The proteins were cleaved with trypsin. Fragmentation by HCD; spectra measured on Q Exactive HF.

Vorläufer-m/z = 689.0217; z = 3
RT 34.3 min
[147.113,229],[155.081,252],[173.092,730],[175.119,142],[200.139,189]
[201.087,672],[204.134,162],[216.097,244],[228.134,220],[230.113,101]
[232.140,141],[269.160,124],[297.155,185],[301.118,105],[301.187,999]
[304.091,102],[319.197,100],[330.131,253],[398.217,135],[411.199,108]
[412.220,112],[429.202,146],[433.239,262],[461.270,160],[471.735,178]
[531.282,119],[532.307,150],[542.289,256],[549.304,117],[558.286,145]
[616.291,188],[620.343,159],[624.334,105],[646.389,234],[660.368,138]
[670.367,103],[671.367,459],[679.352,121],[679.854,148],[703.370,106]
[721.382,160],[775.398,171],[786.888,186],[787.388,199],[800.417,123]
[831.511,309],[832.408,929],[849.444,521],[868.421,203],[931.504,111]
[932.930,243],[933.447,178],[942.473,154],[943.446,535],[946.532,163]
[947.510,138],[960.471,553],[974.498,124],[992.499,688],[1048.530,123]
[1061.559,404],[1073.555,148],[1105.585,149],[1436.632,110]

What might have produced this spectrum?
KSLGYATQE(me)IQGDQVNTAK
Posterior probability: 0.90

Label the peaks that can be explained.
301.187: y3-H2O, 832.408: y8, 173.092: internal-AT, 992.499: b9, 960.471: y9, 943.446: y9-NH3, 849.444: b8, 433.239: y4, 155.081: internal-AT-H2O, 216.097: internal-NT, 147.113: y1, 228.134: internal-QV, 200.139: y2-H2O, 471.735: y9-H2O^2+, 775.398: y7, 721.382: b7, 620.343: b6, 532.307: y5, 1105.585: b10, 1073.555: y10, 660.368: y6, 974.498: b9-H2O, 549.304: b5, 703.370: b7-H2O, 230.113: internal-TQ, 319.197: y3